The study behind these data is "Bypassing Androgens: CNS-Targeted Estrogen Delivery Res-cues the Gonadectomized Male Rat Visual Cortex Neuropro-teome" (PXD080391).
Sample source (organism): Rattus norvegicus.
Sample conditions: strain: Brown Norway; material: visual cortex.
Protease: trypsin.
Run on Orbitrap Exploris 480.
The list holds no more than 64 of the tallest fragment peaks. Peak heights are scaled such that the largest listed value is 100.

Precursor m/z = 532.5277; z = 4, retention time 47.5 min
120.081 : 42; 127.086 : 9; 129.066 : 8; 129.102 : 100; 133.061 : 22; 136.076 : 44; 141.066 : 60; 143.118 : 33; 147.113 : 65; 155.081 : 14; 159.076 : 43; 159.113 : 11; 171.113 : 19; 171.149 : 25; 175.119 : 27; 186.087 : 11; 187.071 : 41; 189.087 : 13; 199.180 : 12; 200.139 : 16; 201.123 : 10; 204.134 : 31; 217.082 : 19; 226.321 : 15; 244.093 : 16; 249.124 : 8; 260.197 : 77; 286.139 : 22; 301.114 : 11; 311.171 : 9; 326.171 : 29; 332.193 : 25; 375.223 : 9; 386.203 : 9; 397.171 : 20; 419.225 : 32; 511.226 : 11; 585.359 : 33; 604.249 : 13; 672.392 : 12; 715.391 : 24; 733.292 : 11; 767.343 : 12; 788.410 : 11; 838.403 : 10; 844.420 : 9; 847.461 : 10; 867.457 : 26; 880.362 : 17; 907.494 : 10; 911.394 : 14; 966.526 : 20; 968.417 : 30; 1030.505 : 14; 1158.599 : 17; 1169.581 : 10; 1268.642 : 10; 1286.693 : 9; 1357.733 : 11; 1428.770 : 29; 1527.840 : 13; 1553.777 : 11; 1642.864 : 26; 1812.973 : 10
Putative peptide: ADQGLDVAAKKDDQSPLDIK (confident)
Chemical formula: C90H151N25O34 | Monoisotopic mass: 2126.0855 Da | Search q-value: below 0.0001 | Source protein: Microtubule-associated protein 2 (Map2, P15146) | Position in protein: 1037-1056
Fragment ions:
120.081 : 42 <none>; 127.086 : 9 <none>; 129.066 : 8 <none>; 129.102 : 100 <y1-H2O>; 133.061 : 22 <none>; 136.076 : 44 <none>; 141.066 : 60 <none>; 143.118 : 33 <none>; 147.113 : 65 <y1>; 155.081 : 14 <none>; 159.076 : 43 <a2>; 159.113 : 11 <none>; 171.113 : 19 <none>; 171.149 : 25 <none>; 175.119 : 27 <none>; 186.087 : 11 <none>; 187.071 : 41 <b2>; 189.087 : 13 <none>; 199.180 : 12 <none>; 200.139 : 16 <none>; 201.123 : 10 <none>; 204.134 : 31 <none>; 217.082 : 19 <none>; 226.321 : 15 <none>; 244.093 : 16 <none>; 249.124 : 8 <none>; 260.197 : 77 <y2>; 286.139 : 22 <internal GLD>; 301.114 : 11 <internal DQG>; 311.171 : 9 <none>; 326.171 : 29 <internal PLD>; 332.193 : 25 <none>; 375.223 : 9 <y3>; 386.203 : 9 <none>; 397.171 : 20 <none>; 419.225 : 32 <none>; 511.226 : 11 <none>; 585.359 : 33 <y5>; 604.249 : 13 <none>; 672.392 : 12 <y6>; 715.391 : 24 <none>; 733.292 : 11 <none>; 767.343 : 12 <none>; 788.410 : 11 <none>; 838.403 : 10 <none>; 844.420 : 9 <none>; 847.461 : 10 <none>; 867.457 : 26 <none>; 880.362 : 17 <none>; 907.494 : 10 <none>; 911.394 : 14 <none>; 966.526 : 20 <none>; 968.417 : 30 <none>; 1030.505 : 14 <y9>; 1158.599 : 17 <y10>; 1169.581 : 10 <none>; 1268.642 : 10 <none>; 1286.693 : 9 <y11>; 1357.733 : 11 <y12>; 1428.770 : 29 <y13>; 1527.840 : 13 <y14>; 1553.777 : 11 <none>; 1642.864 : 26 <y15>; 1812.973 : 10 <y17>